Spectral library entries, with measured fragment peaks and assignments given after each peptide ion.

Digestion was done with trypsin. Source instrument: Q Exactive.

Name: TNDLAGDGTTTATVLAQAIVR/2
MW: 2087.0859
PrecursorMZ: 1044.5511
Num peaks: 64
120.08 238
129.07 85 internal AG
129.10 297
130.09 84
136.08 181
147.11 132
169.10 98
169.13 75
171.11 88
173.09 81 internal TA
175.12 447 y1
181.06 136
183.15 168
197.13 115
201.12 131 internal TV
210.02 145
210.09 106
211.14 173
213.09 97
216.10 230 b2
226.16 121
242.15 91 internal LAG
256.09 130 internal DGT-H2O
259.12 93
274.10 201 internal DGT
310.21 83
313.11 98 b3-H2O
317.18 201
331.12 999 b3
359.19 126
387.27 101 y3
399.19 180
402.16 100
416.22 136 a4
444.21 74 b4
458.31 108 y4
586.37 117 y5
588.34 728
613.33 73
657.41 330 y6
685.40 509
758.46 154
770.49 339 y7
856.52 107
869.57 106 y8
900.48 104
970.60 356 y9
1041.64 292 y10
1081.48 107
1142.69 111 y11
1181.70 143
1188.60 137
1243.73 264 y12
1250.70 88
1257.62 81
1275.64 150
1344.78 209 y13
1401.81 363 y14
1427.72 81
1455.67 98
1516.84 167 y15
1573.86 547 y16
1644.90 672 y17
1646.86 111
Estimated confidence: 99%

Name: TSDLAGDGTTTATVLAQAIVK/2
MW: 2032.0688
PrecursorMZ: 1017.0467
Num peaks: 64
120.08 567
129.07 106 internal AG
129.10 463 y1-H2O
130.09 186 y1-NH3
136.08 346
147.11 285 y1
159.09 202
169.10 173
171.08 149 b2-H2O
171.11 122
173.09 135 internal TA
173.13 113 internal TV-CO
175.12 523
183.11 142 internal TV-H2O
183.15 148
185.13 197 internal LA
189.09 121 b2
197.13 110
201.12 273 internal TV
210.03 182
211.14 152
212.10 145
229.12 216 internal DL
233.13 105
244.17 196
246.18 150 y2
259.12 158
274.19 167
286.10 383 b3-H2O
299.17 116
300.16 127 internal DLA
304.11 999 b3
313.19 106 internal LAQ
316.15 120 internal SDL
357.18 114 internal DLAG
375.15 133 internal DGTT
389.20 178 a4
417.20 214 b4
430.30 177 y4
460.24 112 a5
470.22 144 b5-H2O
488.24 190 b5
558.36 190 y5
597.27 109
629.40 333 y6
685.40 472
742.49 314 y7
841.56 110 y8
855.51 105
942.60 322 y9
975.52 135
1013.63 332 y10
1053.48 160
1114.68 353 y11
1215.73 444 y12
1241.64 131
1316.78 154 y13
1373.80 303 y14
1488.84 173 y15
1489.80 119
1542.65 261
1545.85 683 y16
1616.91 163 y17
1617.88 128
Estimated confidence: 99%